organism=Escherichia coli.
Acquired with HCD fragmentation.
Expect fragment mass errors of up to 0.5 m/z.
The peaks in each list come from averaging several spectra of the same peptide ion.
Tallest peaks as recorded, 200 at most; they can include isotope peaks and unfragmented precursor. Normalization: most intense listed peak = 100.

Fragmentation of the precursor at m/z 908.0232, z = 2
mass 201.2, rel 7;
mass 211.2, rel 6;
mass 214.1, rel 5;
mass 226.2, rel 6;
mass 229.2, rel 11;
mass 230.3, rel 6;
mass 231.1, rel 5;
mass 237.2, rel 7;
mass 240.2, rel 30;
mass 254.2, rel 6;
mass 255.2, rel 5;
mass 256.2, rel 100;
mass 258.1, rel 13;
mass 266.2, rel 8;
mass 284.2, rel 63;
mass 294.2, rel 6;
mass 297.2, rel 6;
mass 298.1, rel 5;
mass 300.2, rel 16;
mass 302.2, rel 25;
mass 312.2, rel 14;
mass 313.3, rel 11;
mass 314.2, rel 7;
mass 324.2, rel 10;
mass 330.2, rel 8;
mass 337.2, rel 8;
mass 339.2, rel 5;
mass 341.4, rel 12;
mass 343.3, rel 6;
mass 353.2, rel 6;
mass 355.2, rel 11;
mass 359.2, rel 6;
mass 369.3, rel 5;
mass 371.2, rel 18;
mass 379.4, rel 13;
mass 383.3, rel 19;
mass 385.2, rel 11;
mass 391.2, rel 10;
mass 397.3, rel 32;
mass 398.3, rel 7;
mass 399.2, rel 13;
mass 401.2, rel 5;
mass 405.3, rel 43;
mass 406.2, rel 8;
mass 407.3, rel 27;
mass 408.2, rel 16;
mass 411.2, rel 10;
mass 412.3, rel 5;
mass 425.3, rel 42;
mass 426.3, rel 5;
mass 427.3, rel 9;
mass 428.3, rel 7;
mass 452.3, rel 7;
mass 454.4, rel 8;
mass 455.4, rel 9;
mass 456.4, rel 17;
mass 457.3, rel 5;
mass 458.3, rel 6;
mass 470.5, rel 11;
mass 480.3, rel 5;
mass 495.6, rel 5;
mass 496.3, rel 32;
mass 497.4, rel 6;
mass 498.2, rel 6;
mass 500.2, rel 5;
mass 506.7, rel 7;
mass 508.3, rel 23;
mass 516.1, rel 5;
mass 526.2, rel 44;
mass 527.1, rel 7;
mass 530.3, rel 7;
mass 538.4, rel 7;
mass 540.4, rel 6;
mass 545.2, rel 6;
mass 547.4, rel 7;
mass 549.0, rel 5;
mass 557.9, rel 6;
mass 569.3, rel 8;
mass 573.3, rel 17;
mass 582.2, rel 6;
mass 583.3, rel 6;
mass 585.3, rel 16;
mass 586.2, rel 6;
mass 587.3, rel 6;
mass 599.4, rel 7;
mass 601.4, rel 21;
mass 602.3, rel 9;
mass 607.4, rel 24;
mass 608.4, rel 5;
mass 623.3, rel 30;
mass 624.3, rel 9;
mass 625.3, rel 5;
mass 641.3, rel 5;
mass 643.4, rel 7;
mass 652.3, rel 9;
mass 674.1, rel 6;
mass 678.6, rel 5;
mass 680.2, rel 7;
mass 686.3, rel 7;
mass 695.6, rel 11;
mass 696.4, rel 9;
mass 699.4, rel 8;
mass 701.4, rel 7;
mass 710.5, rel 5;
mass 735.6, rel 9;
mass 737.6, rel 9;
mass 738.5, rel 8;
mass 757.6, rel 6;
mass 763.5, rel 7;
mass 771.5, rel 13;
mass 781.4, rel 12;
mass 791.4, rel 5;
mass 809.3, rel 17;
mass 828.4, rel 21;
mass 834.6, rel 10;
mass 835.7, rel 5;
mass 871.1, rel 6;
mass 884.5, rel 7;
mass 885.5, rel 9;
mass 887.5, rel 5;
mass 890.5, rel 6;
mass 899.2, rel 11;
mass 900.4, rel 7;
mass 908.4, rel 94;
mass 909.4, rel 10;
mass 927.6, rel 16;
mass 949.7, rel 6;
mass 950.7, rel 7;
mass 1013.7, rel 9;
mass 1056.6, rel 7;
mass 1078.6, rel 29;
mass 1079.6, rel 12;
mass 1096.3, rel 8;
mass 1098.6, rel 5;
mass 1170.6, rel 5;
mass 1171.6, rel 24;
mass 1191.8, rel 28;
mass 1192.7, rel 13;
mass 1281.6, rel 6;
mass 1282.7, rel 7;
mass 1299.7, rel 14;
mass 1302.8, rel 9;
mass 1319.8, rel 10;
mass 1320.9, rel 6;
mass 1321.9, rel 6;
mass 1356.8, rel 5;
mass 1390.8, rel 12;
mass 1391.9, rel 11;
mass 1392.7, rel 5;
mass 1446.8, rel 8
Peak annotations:
- 397.3: y3
- 607.4: y5
- 735.6: y6
- 834.6: y7
- 1078.6: y9
- 1191.8: y10
- 1319.8: y11
- 1390.8: y12
- 211.2: b2
- 312.2: b3
- 425.3: b4
- 496.3: b5
- 379.4: y3-H2O
- 1302.8: y11-NH3
- 294.2: b3-H2O
- 407.3: b4-H2O
- 284.2: a3
- 899.2: precursor-H2O^2
- 398.3: y3 iso1
- 426.3: b4 iso1
- 497.4: b5 iso1
- 608.4: y5 iso1
- 835.7: y7 iso1
- 1079.6: y9 iso1
- 1192.7: y10 iso1
- 1320.9: y11 iso1
- 1391.9: y12 iso1
What it could be:
1. Q[Gln->pyro-Glu]VTIAQLEDVKPLL[Label:13C(6)]MK [99%]
Modified residues: cyclisation to pyroglutamate on Q1 and a heavy SILAC label on L14
Calculated mass: 1814.0319 Da
Share of listed intensity explained: 25%
Cleavages seen: 10 of 15
Taxon: Escherichia coli